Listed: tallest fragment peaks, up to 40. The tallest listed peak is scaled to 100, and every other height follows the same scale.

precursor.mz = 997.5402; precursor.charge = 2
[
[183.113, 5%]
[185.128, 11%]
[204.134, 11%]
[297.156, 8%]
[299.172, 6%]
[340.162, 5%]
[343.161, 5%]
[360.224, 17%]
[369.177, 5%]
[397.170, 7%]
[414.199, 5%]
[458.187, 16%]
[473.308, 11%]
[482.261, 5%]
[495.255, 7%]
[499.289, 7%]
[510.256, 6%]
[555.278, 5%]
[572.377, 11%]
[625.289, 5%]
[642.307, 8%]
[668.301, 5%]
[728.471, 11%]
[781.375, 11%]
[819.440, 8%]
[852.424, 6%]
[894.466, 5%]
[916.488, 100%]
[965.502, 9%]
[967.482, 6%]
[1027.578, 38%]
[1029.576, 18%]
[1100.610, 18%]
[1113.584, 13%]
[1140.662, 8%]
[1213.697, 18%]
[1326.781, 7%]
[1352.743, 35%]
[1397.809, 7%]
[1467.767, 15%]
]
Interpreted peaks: 495.255 -> y5; 819.440 -> y9; 916.488 -> y10 +P; 1029.576 -> y11 +L; 1100.610 -> y12 +A; 1213.697 -> y13 +L; 1326.781 -> y14 +I; 1397.809 -> y15 +A; 340.162 -> b5; 668.301 -> b8 +QEA; 781.375 -> b9 +I; 894.466 -> b10 +L; 965.502 -> b11 +A; 185.128 -> int(AI); 297.156 -> int(PAQ); 299.172 -> int(GAVA)
Suggested sequence: GGGPAQEAILALPPGAVAGGYK (probable)
Molecular formula: C90H144N24O27
Theoretical neutral mass: 1993.0633 Da
Mass error: +1.3 ppm
Cleavages seen: 9 of 21
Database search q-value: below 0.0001
Source protein: Phosphoenolpyruvate carboxylase (ppc, Q1D3N4)
Protein positions: 598-619
Precursor neutral mass: 1993.066 Da
Residues the ladder does not order: G1-A5, Q6-E7, P14-V17, A18-K22

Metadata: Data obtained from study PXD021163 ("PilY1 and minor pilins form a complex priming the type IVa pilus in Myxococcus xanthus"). Species of origin: Myxococcus xanthus DK 1622. Conditions of this sample: strain: DK1622 derivative. Cleavage enzyme: trypsin. Instrument of acquisition: Q Exactive.